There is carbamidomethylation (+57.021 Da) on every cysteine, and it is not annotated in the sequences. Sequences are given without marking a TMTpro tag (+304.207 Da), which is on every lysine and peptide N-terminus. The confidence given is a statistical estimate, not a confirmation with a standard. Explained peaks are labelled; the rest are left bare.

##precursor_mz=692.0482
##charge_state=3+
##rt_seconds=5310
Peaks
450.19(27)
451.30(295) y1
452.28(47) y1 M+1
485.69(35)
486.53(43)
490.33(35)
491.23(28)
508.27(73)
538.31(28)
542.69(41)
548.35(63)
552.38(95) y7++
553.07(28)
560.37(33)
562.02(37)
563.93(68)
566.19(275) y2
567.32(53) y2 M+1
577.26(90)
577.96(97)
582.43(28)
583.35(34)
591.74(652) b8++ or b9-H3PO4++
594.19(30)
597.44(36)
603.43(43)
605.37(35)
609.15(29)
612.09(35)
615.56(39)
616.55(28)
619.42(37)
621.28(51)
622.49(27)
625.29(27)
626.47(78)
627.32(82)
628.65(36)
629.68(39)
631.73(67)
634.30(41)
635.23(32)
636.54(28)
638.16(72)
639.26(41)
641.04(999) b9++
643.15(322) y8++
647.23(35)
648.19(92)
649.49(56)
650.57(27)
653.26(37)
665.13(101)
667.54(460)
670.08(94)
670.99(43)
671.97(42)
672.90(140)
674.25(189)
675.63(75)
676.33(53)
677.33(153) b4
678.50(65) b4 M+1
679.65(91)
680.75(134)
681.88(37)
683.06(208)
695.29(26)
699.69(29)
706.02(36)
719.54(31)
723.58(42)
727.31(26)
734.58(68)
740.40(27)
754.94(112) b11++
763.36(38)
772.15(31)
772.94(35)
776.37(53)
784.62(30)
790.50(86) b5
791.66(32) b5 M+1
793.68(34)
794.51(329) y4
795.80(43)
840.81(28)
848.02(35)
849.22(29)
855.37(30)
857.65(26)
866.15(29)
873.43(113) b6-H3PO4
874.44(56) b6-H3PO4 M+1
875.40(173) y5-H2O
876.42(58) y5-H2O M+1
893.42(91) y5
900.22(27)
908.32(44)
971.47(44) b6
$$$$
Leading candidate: SAVDLT(ph)PIVVEDK
ID confidence: very strong
Molecular formula: C77[13C]14H155N16[15N]4O31P
Calculated monoisotopic mass: 2073.1256 Da
Error: -1.4 ppm
Matched intensity: 48%
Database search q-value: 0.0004
Protein's organism: Mus musculus
Measured neutral mass: 2073.123 Da
Residues the ladder does not order: S1-D4, P7-I8, V10-E11

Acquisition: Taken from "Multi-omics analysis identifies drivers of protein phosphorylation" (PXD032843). organism=Mus musculus. Sample conditions: strain: Collaborative Cross strains (mixed in multiplex); material: kidney; treatment: fasted 6 hours; extract: Fe-NTA phosphopeptide enrichment; multiplexed samples: male and female mice of 58 Collaborative Cross strains plus pooled reference. Proteins were subjected to digestion with trypsin. Fragmentation = CID. Fragment masses are of low resolution, good to about 0.5 m/z.